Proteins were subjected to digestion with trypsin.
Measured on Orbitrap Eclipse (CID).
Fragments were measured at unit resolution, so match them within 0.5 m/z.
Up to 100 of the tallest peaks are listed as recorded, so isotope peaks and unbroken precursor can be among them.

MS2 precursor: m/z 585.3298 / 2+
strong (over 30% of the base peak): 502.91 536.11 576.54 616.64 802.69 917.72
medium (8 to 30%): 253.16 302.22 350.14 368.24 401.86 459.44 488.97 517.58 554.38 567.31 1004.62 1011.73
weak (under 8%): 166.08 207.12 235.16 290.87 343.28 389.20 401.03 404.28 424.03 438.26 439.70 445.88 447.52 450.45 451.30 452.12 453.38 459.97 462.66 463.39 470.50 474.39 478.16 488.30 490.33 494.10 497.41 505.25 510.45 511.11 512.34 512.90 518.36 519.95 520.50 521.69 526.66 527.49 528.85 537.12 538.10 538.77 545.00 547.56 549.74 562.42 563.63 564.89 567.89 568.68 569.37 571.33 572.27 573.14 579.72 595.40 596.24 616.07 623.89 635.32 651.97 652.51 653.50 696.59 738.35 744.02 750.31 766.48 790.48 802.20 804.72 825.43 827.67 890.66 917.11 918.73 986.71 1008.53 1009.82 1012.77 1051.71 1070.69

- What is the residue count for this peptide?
  A total of 7 residues.

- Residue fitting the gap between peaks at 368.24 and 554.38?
  Gap 186.14: tryptophan (W), residue mass 186.08.

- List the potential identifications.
  - (tmtpro)-VIVWDSF (confidence 99%)

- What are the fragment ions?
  {"576.54": "precursor-H2O²⁺", "616.64": "b3", "917.72": "b5", "802.69": "b4", "554.38": "y4", "253.16": "y2", "517.58": "b2", "1004.62": "b6", "350.14": "y3-H2O", "368.24": "y3", "653.50": "y5", "166.08": "y1", "918.73": "b5 13C", "766.48": "y6", "986.71": "b6-H2O"}

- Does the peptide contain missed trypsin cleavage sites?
  None were missed.